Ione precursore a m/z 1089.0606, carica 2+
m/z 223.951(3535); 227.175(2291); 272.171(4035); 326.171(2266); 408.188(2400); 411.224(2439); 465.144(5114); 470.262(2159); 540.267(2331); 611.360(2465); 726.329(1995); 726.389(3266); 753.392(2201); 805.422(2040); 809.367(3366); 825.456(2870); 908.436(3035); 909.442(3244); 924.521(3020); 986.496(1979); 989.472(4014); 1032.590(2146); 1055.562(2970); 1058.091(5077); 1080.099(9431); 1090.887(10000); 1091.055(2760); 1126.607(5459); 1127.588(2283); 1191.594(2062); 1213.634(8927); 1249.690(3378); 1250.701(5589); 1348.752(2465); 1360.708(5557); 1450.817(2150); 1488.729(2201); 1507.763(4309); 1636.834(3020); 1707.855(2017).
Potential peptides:
1) IIGADAEFFSAMVVDAAQSVK[+8.0142] [very high]
Modifications: a heavy SILAC label on K21; Molecular formula: C91[13C]6H153N21[15N]2O31S; Protein's organism: Drosophila melanogaster; Measured neutral mass: 2176.107 Da; Order not shown by the fragments: G3-D5, A16-K21
Annotated peaks:
* 227.18 = b2
* 470.26 = b5
* 611.36 = y6
* 726.39 = y7
* 825.46 = y8
* 924.52 = y9
* 1055.56 = y10
* 1126.61 = y11
* 1213.63 = y12
* 1360.71 = y13
* 1507.76 = y14
* 1636.83 = y15
* 1707.86 = y16

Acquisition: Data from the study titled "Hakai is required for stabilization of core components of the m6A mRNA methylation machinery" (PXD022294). Sample: Drosophila melanogaster. Conditions of this sample: strain: S2R+; material: cells; silac mix: Hakai knockdown (heavy) vs lacZ control knockdown (light), forward. The protein sample was treated with trypsin for digestion. The spectra come from Q Exactive Plus, and fragmentation was by HCD.